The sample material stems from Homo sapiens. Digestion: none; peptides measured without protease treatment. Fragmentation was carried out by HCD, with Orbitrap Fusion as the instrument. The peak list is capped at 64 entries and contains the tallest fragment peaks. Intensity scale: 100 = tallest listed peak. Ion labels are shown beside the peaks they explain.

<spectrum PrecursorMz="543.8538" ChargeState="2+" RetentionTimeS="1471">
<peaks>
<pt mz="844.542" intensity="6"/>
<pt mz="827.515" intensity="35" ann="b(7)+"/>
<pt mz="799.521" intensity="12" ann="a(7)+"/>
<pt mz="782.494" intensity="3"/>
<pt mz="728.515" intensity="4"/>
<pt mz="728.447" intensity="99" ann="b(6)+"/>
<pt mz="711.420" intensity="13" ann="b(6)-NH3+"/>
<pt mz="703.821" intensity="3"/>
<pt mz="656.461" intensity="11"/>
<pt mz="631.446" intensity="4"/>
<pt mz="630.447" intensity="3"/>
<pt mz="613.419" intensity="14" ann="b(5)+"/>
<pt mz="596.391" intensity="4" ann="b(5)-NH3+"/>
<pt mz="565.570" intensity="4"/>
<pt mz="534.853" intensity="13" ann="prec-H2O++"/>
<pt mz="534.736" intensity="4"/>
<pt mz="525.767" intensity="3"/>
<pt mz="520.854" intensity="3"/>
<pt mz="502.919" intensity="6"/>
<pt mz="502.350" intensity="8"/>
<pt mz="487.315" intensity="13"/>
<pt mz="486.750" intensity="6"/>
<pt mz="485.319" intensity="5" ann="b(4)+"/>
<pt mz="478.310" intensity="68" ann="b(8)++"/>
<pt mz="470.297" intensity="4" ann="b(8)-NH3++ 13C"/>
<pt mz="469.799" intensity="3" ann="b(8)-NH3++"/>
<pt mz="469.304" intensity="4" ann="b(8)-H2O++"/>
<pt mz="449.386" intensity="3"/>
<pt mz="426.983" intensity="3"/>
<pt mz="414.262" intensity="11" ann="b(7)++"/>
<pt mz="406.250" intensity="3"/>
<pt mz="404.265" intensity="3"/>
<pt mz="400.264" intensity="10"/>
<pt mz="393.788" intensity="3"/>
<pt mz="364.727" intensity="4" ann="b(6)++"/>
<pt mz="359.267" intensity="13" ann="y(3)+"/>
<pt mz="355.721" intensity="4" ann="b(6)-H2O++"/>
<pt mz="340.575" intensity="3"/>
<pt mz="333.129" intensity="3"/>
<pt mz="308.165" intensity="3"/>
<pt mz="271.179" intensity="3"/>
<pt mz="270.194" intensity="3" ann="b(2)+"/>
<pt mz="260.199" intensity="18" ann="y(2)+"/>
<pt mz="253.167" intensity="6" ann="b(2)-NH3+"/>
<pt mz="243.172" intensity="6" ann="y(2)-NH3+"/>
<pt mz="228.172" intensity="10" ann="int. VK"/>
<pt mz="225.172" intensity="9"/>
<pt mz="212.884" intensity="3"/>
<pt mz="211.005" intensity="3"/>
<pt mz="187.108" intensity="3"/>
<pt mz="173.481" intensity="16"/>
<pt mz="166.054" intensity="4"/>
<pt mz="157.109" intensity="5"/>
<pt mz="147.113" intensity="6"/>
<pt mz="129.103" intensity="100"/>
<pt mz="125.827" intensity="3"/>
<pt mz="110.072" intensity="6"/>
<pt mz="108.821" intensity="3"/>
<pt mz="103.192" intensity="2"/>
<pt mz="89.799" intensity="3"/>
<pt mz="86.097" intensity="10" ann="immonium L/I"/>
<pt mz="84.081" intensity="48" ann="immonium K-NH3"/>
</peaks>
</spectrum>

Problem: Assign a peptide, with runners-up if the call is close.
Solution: RLKSKDVKL
Est. probability: 99%

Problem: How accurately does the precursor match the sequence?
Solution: Referenced to the computed m/z of 543.8533, the error is +0.9 ppm.